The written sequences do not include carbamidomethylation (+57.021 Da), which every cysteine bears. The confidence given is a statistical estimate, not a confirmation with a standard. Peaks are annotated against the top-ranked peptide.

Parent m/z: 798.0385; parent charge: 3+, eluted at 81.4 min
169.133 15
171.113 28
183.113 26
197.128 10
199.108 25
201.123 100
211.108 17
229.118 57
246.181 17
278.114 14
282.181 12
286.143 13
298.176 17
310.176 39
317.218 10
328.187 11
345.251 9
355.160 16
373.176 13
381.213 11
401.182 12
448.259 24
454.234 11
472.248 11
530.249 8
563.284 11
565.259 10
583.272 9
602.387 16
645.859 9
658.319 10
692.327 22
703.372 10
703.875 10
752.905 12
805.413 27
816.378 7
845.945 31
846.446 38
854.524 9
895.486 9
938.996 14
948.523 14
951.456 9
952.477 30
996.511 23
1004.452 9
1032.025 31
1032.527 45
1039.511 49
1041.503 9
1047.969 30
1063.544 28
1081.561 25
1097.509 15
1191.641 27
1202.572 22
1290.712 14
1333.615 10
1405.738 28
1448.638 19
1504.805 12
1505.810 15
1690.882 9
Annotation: {"171.11": "a2", "199.11": "b2", "298.18": "b3", "317.22": "y3", "448.26": "y4", "454.23": "b5-H2O", "530.25": "b10^2", "563.28": "y5", "692.33": "y6", "805.41": "y7", "816.38": "b8", "952.48": "y8", "1004.45": "y17^2", "1039.51": "y9", "1047.97": "y18^2", "1097.51": "y19^2", "1202.57": "y10", "1333.62": "y11", "1448.64": "y12"}
Assignment: TPVSSTNEKDMYSFLEDMGLK
Estimated confidence: 99%
Modifications: none
Theoretical neutral mass: 2391.0974 Da
Explained intensity: 30%
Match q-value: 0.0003
Protein: Alpha-2-macroglobulin (A2M, P01023)
Protein positions: 656-676
Taxon: Homo sapiens
Measured neutral mass: 2391.094 Da
Peptide ends: one end was not made by the enzyme
Residues the ladder does not order: T1-P2, S5-E8, G19-K21

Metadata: Species of origin: Homo sapiens. Experimental condition: material: depleted plasma; treatment: adalimumab; clinical group: axial spondyloarthritis, non-responder. The digest was prepared with trypsin. Mass spectrometer: Q Exactive HF.